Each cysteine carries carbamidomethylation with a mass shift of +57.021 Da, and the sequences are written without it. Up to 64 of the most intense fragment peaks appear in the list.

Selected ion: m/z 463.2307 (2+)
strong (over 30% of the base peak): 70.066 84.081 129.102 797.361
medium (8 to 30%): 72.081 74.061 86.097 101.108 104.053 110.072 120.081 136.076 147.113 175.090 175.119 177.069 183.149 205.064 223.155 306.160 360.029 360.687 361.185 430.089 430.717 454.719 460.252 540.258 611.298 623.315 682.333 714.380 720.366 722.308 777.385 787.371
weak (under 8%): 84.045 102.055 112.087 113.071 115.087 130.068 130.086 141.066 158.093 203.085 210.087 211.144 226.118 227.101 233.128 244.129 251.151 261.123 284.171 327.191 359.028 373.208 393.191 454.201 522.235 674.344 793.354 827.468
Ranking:
- KDAAFMSR [0.99]
Chemical formula: C39H64N12O12S
Monoisotopic mass: 924.4487 Da
Precursor error: -2.0 ppm
Matched intensity: 33%
Cleavages seen: 6 of 7
Precursor neutral mass: 924.447 Da
Assigned peaks:
- 84.081: imm. K-NH3
- 797.361: y7
- 682.333: y6
- 175.119: y1
- 104.053: imm. M
- 454.719: p-NH3(2+)
- 540.258: y4
- 611.298: y5
- 120.081: imm. F
- 101.108: a1
- 227.101: b2-NH3
- 226.118: b2-H2O
- 244.129: b2
- 393.191: y3
- 112.087: imm. R-NH3
- 158.093: y1-NH3

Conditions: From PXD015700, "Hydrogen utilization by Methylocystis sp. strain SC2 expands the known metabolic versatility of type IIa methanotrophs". The sample analysed here came from Methylocystis hydrogenophila. Sample details: strain: SC2; material: cells. Protein cleavage by trypsin. Analysis was carried out on Q Exactive.